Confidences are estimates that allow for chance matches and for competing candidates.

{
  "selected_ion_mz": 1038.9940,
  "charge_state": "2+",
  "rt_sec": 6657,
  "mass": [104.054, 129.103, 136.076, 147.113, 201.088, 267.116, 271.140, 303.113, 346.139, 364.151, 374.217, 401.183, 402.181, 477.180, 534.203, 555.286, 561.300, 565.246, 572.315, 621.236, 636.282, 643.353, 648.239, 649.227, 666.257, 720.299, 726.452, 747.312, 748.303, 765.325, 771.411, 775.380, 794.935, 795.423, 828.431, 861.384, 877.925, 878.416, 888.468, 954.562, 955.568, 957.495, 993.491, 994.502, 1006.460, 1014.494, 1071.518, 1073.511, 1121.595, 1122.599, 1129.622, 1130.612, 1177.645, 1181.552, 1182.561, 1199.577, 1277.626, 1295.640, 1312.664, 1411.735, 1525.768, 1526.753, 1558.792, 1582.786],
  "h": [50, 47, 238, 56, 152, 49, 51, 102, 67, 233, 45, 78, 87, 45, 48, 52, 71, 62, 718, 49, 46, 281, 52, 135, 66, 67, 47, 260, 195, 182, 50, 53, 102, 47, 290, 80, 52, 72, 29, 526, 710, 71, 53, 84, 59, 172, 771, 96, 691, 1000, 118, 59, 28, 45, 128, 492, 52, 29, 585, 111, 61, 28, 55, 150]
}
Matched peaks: 374.217 y3, 572.315 y5, 643.353 y6, 771.411 y7, 828.431 y8, 1014.494 y10, 1071.518 y11, 1199.577 y12, 1312.664 y13, 1411.735 y14, 1525.768 y15, 1582.786 y16, 201.088 b2, 364.151 b3, 666.257 b6, 765.325 b7, 878.416 b8, 1006.460 b9, 555.286 y5-NH3, 1181.552 y12-H2O, 1182.561 y12-NH3, 1295.640 y13-NH3, 346.139 b3-H2O, 477.180 b4-H2O, 534.203 b5-H2O, 648.239 b6-H2O, 649.227 b6-NH3, 747.312 b7-H2O, 748.303 b7-NH3, 861.384 b8-NH3, 271.140 int. GNV, 303.113 int. MGN, 402.181 int. MGNV, 104.054 M immonium, 136.076 Y immonium
First choice: EAYMGNVLQGGEGQAPTRQA 99%
Modifications: none
Elemental formula: C86H137N27O31S
Calculated monoisotopic mass: 2075.9695 Da
Precursor error: +1.9 ppm
Matched intensity: 58%
Cleavages seen: 14 of 19
Taxon: Homo sapiens

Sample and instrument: The sample was sourced from Homo sapiens. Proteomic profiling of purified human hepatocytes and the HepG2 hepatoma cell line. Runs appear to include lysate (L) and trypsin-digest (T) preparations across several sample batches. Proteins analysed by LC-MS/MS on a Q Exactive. These are HCD spectra.